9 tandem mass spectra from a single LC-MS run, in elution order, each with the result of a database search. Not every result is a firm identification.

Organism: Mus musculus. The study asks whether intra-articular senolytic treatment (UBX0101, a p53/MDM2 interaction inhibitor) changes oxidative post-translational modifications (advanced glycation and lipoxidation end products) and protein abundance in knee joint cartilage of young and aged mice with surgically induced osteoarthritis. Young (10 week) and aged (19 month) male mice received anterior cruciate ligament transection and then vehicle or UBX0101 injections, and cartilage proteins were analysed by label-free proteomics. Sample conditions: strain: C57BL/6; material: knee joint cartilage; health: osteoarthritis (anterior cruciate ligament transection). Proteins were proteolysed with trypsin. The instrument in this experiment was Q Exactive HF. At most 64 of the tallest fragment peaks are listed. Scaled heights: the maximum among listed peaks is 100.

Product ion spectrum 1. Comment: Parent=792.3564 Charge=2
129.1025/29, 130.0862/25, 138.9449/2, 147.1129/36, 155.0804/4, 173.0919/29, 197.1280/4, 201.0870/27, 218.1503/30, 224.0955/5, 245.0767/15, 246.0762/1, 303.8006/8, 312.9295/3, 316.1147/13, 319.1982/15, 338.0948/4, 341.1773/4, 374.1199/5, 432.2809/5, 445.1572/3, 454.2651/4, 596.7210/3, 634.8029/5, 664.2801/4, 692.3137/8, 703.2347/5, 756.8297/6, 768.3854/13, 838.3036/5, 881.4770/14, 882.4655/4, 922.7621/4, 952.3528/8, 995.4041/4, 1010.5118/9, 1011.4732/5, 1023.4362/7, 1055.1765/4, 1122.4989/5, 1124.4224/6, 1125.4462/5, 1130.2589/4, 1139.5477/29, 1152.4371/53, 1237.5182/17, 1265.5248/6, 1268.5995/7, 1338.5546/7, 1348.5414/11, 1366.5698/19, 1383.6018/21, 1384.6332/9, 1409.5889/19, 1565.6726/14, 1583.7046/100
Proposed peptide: AEDEEEINAELTAK with a sodium ion in place of a proton (+21.982 Da); the site is not settled
Confidence: strong, 90%
Peak identities:
129.1025/29 = y(1)-H2O, 130.0862/25 = y(1)-NH3, 138.9449/2 = ?, 147.1129/36 = y(1), 155.0804/4 = ?, 173.0919/29 = a(2), 197.1280/4 = ?, 201.0870/27 = b(2), 218.1503/30 = y(2), 224.0955/5 = ?, 245.0767/15 = internal ED, 246.0762/1 = ?, 303.8006/8 = ?, 312.9295/3 = ?, 316.1147/13 = b(3), 319.1982/15 = y(3), 338.0948/4 = ?, 341.1773/4 = ?, 374.1199/5 = internal EDE, 432.2809/5 = y(4), 445.1572/3 = b(4), 454.2651/4 = ?, 596.7210/3 = ?, 634.8029/5 = y(11)^2, 664.2801/4 = ?, 692.3137/8 = y(12)^2, 703.2347/5 = b(6), 756.8297/6 = y(13)^2, 768.3854/13 = y(7), 838.3036/5 = ?, 881.4770/14 = y(8), 882.4655/4 = ?, 922.7621/4 = ?, 952.3528/8 = ?, 995.4041/4 = ?, 1010.5118/9 = y(9), 1011.4732/5 = ?, 1023.4362/7 = ?, 1055.1765/4 = ?, 1122.4989/5 = ?, 1124.4224/6 = ?, 1125.4462/5 = ?, 1130.2589/4 = ?, 1139.5477/29 = y(10), 1152.4371/53 = b(10), 1237.5182/17 = a(11), 1265.5248/6 = b(11), 1268.5995/7 = y(11), 1338.5546/7 = ?, 1348.5414/11 = b(12)-H2O, 1366.5698/19 = b(12), 1383.6018/21 = ?, 1384.6332/9 = ?, 1409.5889/19 = ?, 1565.6726/14 = ?, 1583.7046/100 = prec

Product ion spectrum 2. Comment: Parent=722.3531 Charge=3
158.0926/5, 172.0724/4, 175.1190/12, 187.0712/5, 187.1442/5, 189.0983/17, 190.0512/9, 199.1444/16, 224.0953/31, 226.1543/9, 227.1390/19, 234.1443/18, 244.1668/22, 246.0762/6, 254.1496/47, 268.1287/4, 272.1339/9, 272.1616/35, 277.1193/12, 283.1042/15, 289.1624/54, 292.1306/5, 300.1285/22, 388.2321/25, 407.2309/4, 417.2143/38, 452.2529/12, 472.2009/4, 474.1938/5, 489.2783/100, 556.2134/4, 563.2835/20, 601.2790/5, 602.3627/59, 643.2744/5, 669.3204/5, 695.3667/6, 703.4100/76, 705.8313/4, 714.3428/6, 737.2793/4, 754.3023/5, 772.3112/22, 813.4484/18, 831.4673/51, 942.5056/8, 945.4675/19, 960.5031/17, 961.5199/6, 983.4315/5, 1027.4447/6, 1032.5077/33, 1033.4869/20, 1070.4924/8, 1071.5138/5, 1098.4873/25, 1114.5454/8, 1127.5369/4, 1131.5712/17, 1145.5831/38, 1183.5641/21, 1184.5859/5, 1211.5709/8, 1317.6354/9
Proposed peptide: (+57.02)-ITYQPSTGEGNEQTITVGGR
Confidence: moderate, 75%
Peak identities:
158.0926/5 = y(1)-NH3, 172.0724/4 = internal GN, 175.1190/12 = y(1), 187.0712/5 = internal GE, 187.1442/5 = ?, 189.0983/17 = ?, 190.0512/9 = ?, 199.1444/16 = ?, 224.0953/31 = ?, 226.1543/9 = ?, 227.1390/19 = ?, 234.1443/18 = ?, 244.1668/22 = a(2), 246.0762/6 = ?, 254.1496/47 = b(2)-H2O, 268.1287/4 = ?, 272.1339/9 = y(3)-NH3, 272.1616/35 = b(2), 277.1193/12 = ?, 283.1042/15 = ?, 289.1624/54 = y(3), 292.1306/5 = internal YQ, 300.1285/22 = ?, 388.2321/25 = y(4), 407.2309/4 = a(3), 417.2143/38 = b(3)-H2O, 452.2529/12 = ?, 472.2009/4 = internal PSTGE, 474.1938/5 = ?, 489.2783/100 = y(5), 556.2134/4 = ?, 563.2835/20 = b(4), 601.2790/5 = ?, 602.3627/59 = y(6), 643.2744/5 = ?, 669.3204/5 = ?, 695.3667/6 = ?, 703.4100/76 = y(7), 705.8313/4 = ?, 714.3428/6 = ?, 737.2793/4 = ?, 754.3023/5 = ?, 772.3112/22 = ?, 813.4484/18 = ?, 831.4673/51 = y(8), 942.5056/8 = y(9)-H2O, 945.4675/19 = ?, 960.5031/17 = y(9), 961.5199/6 = ?, 983.4315/5 = ?, 1027.4447/6 = ?, 1032.5077/33 = ?, 1033.4869/20 = ?, 1070.4924/8 = ?, 1071.5138/5 = ?, 1098.4873/25 = ?, 1114.5454/8 = y(11)-NH3, 1127.5369/4 = ?, 1131.5712/17 = y(11), 1145.5831/38 = ?, 1183.5641/21 = ?, 1184.5859/5 = ?, 1211.5709/8 = ?, 1317.6354/9 = y(13)

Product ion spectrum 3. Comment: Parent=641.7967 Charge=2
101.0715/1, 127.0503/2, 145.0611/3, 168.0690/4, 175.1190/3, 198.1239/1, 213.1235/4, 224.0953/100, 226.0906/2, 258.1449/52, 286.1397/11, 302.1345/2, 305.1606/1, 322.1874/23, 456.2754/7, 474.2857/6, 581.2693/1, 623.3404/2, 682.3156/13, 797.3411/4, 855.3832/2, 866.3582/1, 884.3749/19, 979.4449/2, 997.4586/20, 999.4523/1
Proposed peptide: (+57.02)-DIISDTSGDFR
Confidence: moderate, 70%
Peak identities:
101.0715/1 = ?, 127.0503/2 = ?, 145.0611/3 = a(1), 168.0690/4 = ?, 175.1190/3 = y(1), 198.1239/1 = ?, 213.1235/4 = ?, 224.0953/100 = ?, 226.0906/2 = ?, 258.1449/52 = a(2), 286.1397/11 = b(2), 302.1345/2 = ?, 305.1606/1 = y(2)-NH3, 322.1874/23 = y(2), 456.2754/7 = ?, 474.2857/6 = ?, 581.2693/1 = y(5), 623.3404/2 = ?, 682.3156/13 = y(6), 797.3411/4 = y(7), 855.3832/2 = ?, 866.3582/1 = y(8)-H2O, 884.3749/19 = y(8), 979.4449/2 = y(9)-H2O, 997.4586/20 = y(9), 999.4523/1 = ?

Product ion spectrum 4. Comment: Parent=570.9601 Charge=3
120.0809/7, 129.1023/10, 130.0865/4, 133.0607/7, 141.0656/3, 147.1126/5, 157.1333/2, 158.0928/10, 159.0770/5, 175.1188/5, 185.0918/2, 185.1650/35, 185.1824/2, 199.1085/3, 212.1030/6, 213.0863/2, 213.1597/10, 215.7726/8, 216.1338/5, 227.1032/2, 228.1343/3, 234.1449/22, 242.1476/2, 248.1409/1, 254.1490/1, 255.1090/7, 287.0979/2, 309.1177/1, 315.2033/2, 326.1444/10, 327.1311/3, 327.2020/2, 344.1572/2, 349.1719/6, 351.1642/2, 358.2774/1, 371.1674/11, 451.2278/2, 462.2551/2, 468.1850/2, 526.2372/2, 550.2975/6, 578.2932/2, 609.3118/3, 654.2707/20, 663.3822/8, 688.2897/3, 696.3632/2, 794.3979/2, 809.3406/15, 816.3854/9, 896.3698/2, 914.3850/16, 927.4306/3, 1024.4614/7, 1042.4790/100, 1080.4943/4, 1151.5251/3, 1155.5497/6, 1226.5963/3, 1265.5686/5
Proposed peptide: VLNASAIPEGQFIDSK plus a sodium ion in place of a proton (+21.982 Da), site not determined
Confidence: strong, 90%
Peak identities:
120.0809/7 = immonium F, 129.1023/10 = y(1)-H2O, 130.0865/4 = y(1)-NH3, 133.0607/7 = ?, 141.0656/3 = internal AS-H2O, 147.1126/5 = y(1), 157.1333/2 = ?, 158.0928/10 = ?, 159.0770/5 = internal AS, 175.1188/5 = ?, 185.0918/2 = ?, 185.1650/35 = a(2), 185.1824/2 = ?, 199.1085/3 = ?, 212.1030/6 = ?, 213.0863/2 = ?, 213.1597/10 = b(2), 215.7726/8 = ?, 216.1338/5 = y(2)-H2O, 227.1032/2 = ?, 228.1343/3 = internal LN, 234.1449/22 = y(2), 242.1476/2 = ?, 248.1409/1 = ?, 254.1490/1 = ?, 255.1090/7 = ?, 287.0979/2 = ?, 309.1177/1 = ?, 315.2033/2 = ?, 326.1444/10 = ?, 327.1311/3 = ?, 327.2020/2 = b(3), 344.1572/2 = internal NASA, 349.1719/6 = y(3), 351.1642/2 = ?, 358.2774/1 = ?, 371.1674/11 = ?, 451.2278/2 = ?, 462.2551/2 = y(4), 468.1850/2 = ?, 526.2372/2 = ?, 550.2975/6 = ?, 578.2932/2 = ?, 609.3118/3 = ?, 654.2707/20 = ?, 663.3822/8 = ?, 688.2897/3 = ?, 696.3632/2 = ?, 794.3979/2 = y(7), 809.3406/15 = ?, 816.3854/9 = ?, 896.3698/2 = ?, 914.3850/16 = ?, 927.4306/3 = ?, 1024.4614/7 = y(9)-H2O, 1042.4790/100 = y(9), 1080.4943/4 = ?, 1151.5251/3 = ?, 1155.5497/6 = ?, 1226.5963/3 = y(11), 1265.5686/5 = ?

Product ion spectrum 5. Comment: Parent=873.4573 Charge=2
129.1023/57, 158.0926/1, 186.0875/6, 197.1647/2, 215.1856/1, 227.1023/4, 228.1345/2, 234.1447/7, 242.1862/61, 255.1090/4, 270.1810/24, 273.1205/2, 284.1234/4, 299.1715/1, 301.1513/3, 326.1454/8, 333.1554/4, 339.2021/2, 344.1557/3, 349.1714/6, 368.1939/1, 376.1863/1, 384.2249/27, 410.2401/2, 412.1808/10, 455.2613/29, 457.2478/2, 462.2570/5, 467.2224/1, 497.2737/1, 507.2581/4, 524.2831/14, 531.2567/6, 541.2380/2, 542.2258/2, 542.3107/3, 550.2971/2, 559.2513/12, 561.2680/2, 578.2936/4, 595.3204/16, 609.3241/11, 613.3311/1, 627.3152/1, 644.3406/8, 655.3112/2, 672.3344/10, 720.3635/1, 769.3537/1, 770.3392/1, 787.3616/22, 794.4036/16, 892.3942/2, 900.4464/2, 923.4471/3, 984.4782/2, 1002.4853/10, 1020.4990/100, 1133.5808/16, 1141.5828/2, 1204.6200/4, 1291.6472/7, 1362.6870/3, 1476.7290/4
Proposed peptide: (+43.01)-ILNASAIPEGQFIDSK
Confidence: strong, 90%
PTMs: carbamylation on the N-terminus
Calculated monoisotopic mass: 1744.8996 Da
Precursor error: +0.3 ppm
Explained intensity: 84%
Cleavages seen: 12 of 15
Protein match: Myosin, heavy polypeptide 13, skeletal muscle (Myh13, B1AR69)
Peak identities:
129.1023/57 = a(1), 158.0926/1 = internal NA-CO, 186.0875/6 = internal NA, 197.1647/2 = ?, 215.1856/1 = ?, 227.1023/4 = internal PE, 228.1345/2 = internal LN, 234.1447/7 = y(2), 242.1862/61 = a(2), 255.1090/4 = internal NAS-H2O, 270.1810/24 = b(2), 273.1205/2 = internal NAS, 284.1234/4 = internal PEG, 299.1715/1 = internal LNA, 301.1513/3 = ?, 326.1454/8 = ?, 333.1554/4 = internal GQF, 339.2021/2 = ?, 344.1557/3 = internal NASA, 349.1714/6 = y(3), 368.1939/1 = ?, 376.1863/1 = internal FID, 384.2249/27 = b(3), 410.2401/2 = ?, 412.1808/10 = internal PEGQ, 455.2613/29 = b(4), 457.2478/2 = ?, 462.2570/5 = y(4), 467.2224/1 = ?, 497.2737/1 = ?, 507.2581/4 = ?, 524.2831/14 = b(5)-H2O, 531.2567/6 = ?, 541.2380/2 = ?, 542.2258/2 = ?, 542.3107/3 = ?, 550.2971/2 = ?, 559.2513/12 = internal PEGQF, 561.2680/2 = ?, 578.2936/4 = ?, 595.3204/16 = b(6)-H2O, 609.3241/11 = y(5), 613.3311/1 = b(6), 627.3152/1 = ?, 644.3406/8 = ?, 655.3112/2 = ?, 672.3344/10 = internal PEGQFI, 720.3635/1 = ?, 769.3537/1 = ?, 770.3392/1 = ?, 787.3616/22 = ?, 794.4036/16 = y(7), 892.3942/2 = ?, 900.4464/2 = ?, 923.4471/3 = y(8), 984.4782/2 = ?, 1002.4853/10 = y(9)-H2O, 1020.4990/100 = y(9), 1133.5808/16 = y(10), 1141.5828/2 = ?, 1204.6200/4 = y(11), 1291.6472/7 = y(12), 1362.6870/3 = y(13), 1476.7290/4 = y(14)

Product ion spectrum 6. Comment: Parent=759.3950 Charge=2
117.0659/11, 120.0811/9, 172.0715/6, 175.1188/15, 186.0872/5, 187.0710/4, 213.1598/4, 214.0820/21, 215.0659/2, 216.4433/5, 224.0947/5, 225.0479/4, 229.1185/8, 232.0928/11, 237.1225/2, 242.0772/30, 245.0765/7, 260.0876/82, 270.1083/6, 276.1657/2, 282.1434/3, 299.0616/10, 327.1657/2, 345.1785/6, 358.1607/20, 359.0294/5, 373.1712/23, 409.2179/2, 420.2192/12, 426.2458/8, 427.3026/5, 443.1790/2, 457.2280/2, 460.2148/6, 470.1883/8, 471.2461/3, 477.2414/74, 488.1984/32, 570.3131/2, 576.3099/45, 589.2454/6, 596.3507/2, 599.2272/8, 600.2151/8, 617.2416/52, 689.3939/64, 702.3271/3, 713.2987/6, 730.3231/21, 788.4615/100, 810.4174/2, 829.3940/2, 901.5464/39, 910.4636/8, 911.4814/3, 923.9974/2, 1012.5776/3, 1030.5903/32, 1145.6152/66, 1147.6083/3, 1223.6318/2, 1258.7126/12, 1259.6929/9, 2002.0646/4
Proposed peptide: (+57.02)-SDIDEIVLVGGSTR
Confidence: moderate, 70%
Peak identities:
117.0659/11 = a(1), 120.0811/9 = ?, 172.0715/6 = ?, 175.1188/15 = y(1), 186.0872/5 = ?, 187.0710/4 = ?, 213.1598/4 = internal IV, 214.0820/21 = ?, 215.0659/2 = ?, 216.4433/5 = ?, 224.0947/5 = ?, 225.0479/4 = ?, 229.1185/8 = internal DI, 232.0928/11 = a(2), 237.1225/2 = ?, 242.0772/30 = b(2)-H2O, 245.0765/7 = internal DE, 260.0876/82 = b(2), 270.1083/6 = ?, 276.1657/2 = y(2), 282.1434/3 = ?, 299.0616/10 = ?, 327.1657/2 = ?, 345.1785/6 = a(3), 358.1607/20 = internal IDE, 359.0294/5 = ?, 373.1712/23 = b(3), 409.2179/2 = ?, 420.2192/12 = y(4), 426.2458/8 = ?, 427.3026/5 = ?, 443.1790/2 = ?, 457.2280/2 = internal DEIV, 460.2148/6 = y(5)-NH3, 470.1883/8 = b(4)-H2O, 471.2461/3 = internal IDEI, 477.2414/74 = y(5), 488.1984/32 = b(4), 570.3131/2 = ?, 576.3099/45 = y(6), 589.2454/6 = a(5), 596.3507/2 = ?, 599.2272/8 = b(5)-H2O, 600.2151/8 = ?, 617.2416/52 = b(5), 689.3939/64 = y(7), 702.3271/3 = a(6), 713.2987/6 = ?, 730.3231/21 = b(6), 788.4615/100 = y(8), 810.4174/2 = ?, 829.3940/2 = b(7), 901.5464/39 = y(9), 910.4636/8 = ?, 911.4814/3 = ?, 923.9974/2 = ?, 1012.5776/3 = y(10)-H2O, 1030.5903/32 = y(10), 1145.6152/66 = y(11), 1147.6083/3 = ?, 1223.6318/2 = ?, 1258.7126/12 = ?, 1259.6929/9 = ?, 2002.0646/4 = ?

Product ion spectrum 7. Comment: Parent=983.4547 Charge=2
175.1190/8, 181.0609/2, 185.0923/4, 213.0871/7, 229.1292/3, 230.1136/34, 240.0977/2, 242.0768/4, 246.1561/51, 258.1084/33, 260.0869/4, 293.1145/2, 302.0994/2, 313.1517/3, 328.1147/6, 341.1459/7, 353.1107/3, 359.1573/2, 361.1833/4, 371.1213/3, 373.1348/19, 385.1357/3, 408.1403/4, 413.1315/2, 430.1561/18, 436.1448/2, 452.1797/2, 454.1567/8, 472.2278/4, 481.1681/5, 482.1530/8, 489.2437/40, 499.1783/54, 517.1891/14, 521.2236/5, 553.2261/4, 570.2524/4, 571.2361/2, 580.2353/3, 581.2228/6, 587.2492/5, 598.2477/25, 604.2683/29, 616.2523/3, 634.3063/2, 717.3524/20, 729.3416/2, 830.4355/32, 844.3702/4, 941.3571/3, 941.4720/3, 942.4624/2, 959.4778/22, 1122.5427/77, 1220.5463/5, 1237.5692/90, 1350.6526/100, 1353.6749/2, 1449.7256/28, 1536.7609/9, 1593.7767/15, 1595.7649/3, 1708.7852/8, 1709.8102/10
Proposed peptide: (+57.02)-AEDGSVIDYELIDQDAR
Confidence: moderate, 70%
Peak identities:
175.1190/8 = y(1), 181.0609/2 = ?, 185.0923/4 = ?, 213.0871/7 = ?, 229.1292/3 = y(2)-NH3, 230.1136/34 = a(2), 240.0977/2 = b(2)-H2O, 242.0768/4 = internal DGS-H2O, 246.1561/51 = y(2), 258.1084/33 = b(2), 260.0869/4 = internal DGS, 293.1145/2 = internal YE, 302.0994/2 = internal EDG, 313.1517/3 = ?, 328.1147/6 = ?, 341.1459/7 = ?, 353.1107/3 = ?, 359.1573/2 = internal DGSV, 361.1833/4 = y(3), 371.1213/3 = ?, 373.1348/19 = b(3), 385.1357/3 = ?, 408.1403/4 = internal DYE, 413.1315/2 = ?, 430.1561/18 = b(4), 436.1448/2 = ?, 452.1797/2 = ?, 454.1567/8 = ?, 472.2278/4 = ?, 481.1681/5 = ?, 482.1530/8 = ?, 489.2437/40 = y(4), 499.1783/54 = b(5)-H2O, 517.1891/14 = b(5), 521.2236/5 = internal IDYE, 553.2261/4 = ?, 570.2524/4 = ?, 571.2361/2 = ?, 580.2353/3 = ?, 581.2228/6 = ?, 587.2492/5 = ?, 598.2477/25 = b(6)-H2O, 604.2683/29 = y(5), 616.2523/3 = b(6), 634.3063/2 = ?, 717.3524/20 = y(6), 729.3416/2 = b(7), 830.4355/32 = y(7), 844.3702/4 = b(8), 941.3571/3 = ?, 941.4720/3 = y(8)-H2O, 942.4624/2 = ?, 959.4778/22 = y(8), 1122.5427/77 = y(9), 1220.5463/5 = y(10)-NH3, 1237.5692/90 = y(10), 1350.6526/100 = y(11), 1353.6749/2 = ?, 1449.7256/28 = y(12), 1536.7609/9 = y(13), 1593.7767/15 = y(14), 1595.7649/3 = ?, 1708.7852/8 = ?, 1709.8102/10 = ?

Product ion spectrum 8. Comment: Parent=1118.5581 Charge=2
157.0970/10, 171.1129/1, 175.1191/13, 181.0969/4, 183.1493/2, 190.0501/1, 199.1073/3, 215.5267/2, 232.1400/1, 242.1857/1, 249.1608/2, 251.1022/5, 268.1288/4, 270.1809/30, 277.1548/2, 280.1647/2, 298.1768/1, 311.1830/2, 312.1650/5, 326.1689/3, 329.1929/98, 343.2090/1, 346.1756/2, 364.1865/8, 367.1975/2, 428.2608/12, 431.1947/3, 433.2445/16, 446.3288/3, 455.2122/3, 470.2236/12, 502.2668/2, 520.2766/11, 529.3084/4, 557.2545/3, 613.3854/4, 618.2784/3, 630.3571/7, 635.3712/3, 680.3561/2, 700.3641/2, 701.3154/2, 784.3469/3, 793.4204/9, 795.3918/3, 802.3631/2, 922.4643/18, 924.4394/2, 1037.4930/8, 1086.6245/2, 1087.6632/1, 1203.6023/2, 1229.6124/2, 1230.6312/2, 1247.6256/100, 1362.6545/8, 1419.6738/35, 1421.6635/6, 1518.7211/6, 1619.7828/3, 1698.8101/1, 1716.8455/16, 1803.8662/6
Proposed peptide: (+43.01)-IIYSPTVGDPIDEYTTVPGR
Confidence: strong, 90%
PTMs: carbamylation on the N-terminus
Calculated monoisotopic mass: 2235.1059 Da
Precursor error: -1.9 ppm
Explained intensity: 88%
Cleavages seen: 17 of 19
Protein match: Collagen alpha-1(XII) chain (Col12a1, Q60847)
Peak identities:
157.0970/10 = b(1), 171.1129/1 = internal PT-CO, 175.1191/13 = y(1), 181.0969/4 = internal PT-H2O, 183.1493/2 = ?, 190.0501/1 = ?, 199.1073/3 = internal PT, 215.5267/2 = ?, 232.1400/1 = y(2), 242.1857/1 = a(2), 249.1608/2 = internal IY-CO, 251.1022/5 = internal YS, 268.1288/4 = ?, 270.1809/30 = b(2), 277.1548/2 = internal IY, 280.1647/2 = internal PTV-H2O, 298.1768/1 = internal PTV, 311.1830/2 = y(3)-H2O, 312.1650/5 = y(3)-NH3, 326.1689/3 = internal DPI, 329.1929/98 = y(3), 343.2090/1 = ?, 346.1756/2 = internal IYS-H2O, 364.1865/8 = internal IYS, 367.1975/2 = ?, 428.2608/12 = y(4), 431.1947/3 = ?, 433.2445/16 = b(3), 446.3288/3 = ?, 455.2122/3 = internal PIDE, 470.2236/12 = internal PTVGD, 502.2668/2 = b(4)-H2O, 520.2766/11 = b(4), 529.3084/4 = y(5), 557.2545/3 = ?, 613.3854/4 = ?, 618.2784/3 = internal PIDEY, 630.3571/7 = y(6), 635.3712/3 = ?, 680.3561/2 = ?, 700.3641/2 = b(6)-H2O, 701.3154/2 = ?, 784.3469/3 = ?, 793.4204/9 = y(7), 795.3918/3 = ?, 802.3631/2 = ?, 922.4643/18 = y(8), 924.4394/2 = ?, 1037.4930/8 = y(9), 1086.6245/2 = ?, 1087.6632/1 = ?, 1203.6023/2 = ?, 1229.6124/2 = y(11)-H2O, 1230.6312/2 = ?, 1247.6256/100 = y(11), 1362.6545/8 = y(12), 1419.6738/35 = y(13), 1421.6635/6 = ?, 1518.7211/6 = ?, 1619.7828/3 = y(15), 1698.8101/1 = ?, 1716.8455/16 = y(16), 1803.8662/6 = y(17)

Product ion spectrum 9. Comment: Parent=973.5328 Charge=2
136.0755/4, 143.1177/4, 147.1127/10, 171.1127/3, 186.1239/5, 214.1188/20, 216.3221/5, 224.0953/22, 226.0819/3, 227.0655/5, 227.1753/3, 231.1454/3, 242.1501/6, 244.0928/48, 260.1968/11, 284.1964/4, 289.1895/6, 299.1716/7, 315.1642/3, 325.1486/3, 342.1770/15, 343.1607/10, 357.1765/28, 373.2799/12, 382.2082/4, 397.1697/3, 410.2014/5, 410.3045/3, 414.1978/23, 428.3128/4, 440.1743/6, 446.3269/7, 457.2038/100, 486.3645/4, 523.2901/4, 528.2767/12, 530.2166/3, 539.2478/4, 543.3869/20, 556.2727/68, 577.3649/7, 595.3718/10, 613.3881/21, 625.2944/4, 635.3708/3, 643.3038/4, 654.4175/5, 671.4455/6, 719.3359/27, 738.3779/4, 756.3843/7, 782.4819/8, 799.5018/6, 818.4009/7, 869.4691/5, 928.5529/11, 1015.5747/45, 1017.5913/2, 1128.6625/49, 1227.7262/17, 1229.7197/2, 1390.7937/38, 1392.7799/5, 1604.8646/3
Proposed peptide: (+43.01)-GIQDVYVLSEQQGLLLK
Confidence: strong, 85%
PTMs: carbamylation on the N-terminus
Calculated monoisotopic mass: 1945.0520 Da
Precursor error: -0.5 ppm
Explained intensity: 78%
Cleavages seen: 15 of 16
Protein match: Major vault protein (Mvp, Q9EQK5)
Peak identities:
136.0755/4 = immonium Y, 143.1177/4 = internal GL-CO, 147.1127/10 = y(1), 171.1127/3 = internal GL, 186.1239/5 = a(2), 214.1188/20 = b(2), 216.3221/5 = ?, 224.0953/22 = ?, 226.0819/3 = ?, 227.0655/5 = ?, 227.1753/3 = internal LL, 231.1454/3 = ?, 242.1501/6 = internal IQ, 244.0928/48 = internal QD, 260.1968/11 = y(2), 284.1964/4 = internal GLL, 289.1895/6 = ?, 299.1716/7 = internal QGL, 315.1642/3 = ?, 325.1486/3 = b(3)-NH3, 342.1770/15 = b(3), 343.1607/10 = internal QDV, 357.1765/28 = internal IQD, 373.2799/12 = y(3), 382.2082/4 = ?, 397.1697/3 = ?, 410.2014/5 = ?, 410.3045/3 = ?, 414.1978/23 = ?, 428.3128/4 = ?, 440.1743/6 = b(4)-NH3, 446.3269/7 = ?, 457.2038/100 = b(4), 486.3645/4 = y(4), 523.2901/4 = ?, 528.2767/12 = a(5), 530.2166/3 = ?, 539.2478/4 = b(5)-NH3, 543.3869/20 = y(5), 556.2727/68 = b(5), 577.3649/7 = ?, 595.3718/10 = ?, 613.3881/21 = ?, 625.2944/4 = ?, 635.3708/3 = ?, 643.3038/4 = ?, 654.4175/5 = y(6)-NH3, 671.4455/6 = y(6), 719.3359/27 = b(6), 738.3779/4 = ?, 756.3843/7 = ?, 782.4819/8 = y(7)-NH3, 799.5018/6 = y(7), 818.4009/7 = b(7), 869.4691/5 = ?, 928.5529/11 = y(8), 1015.5747/45 = y(9), 1017.5913/2 = ?, 1128.6625/49 = y(10), 1227.7262/17 = y(11), 1229.7197/2 = ?, 1390.7937/38 = y(12), 1392.7799/5 = ?, 1604.8646/3 = ?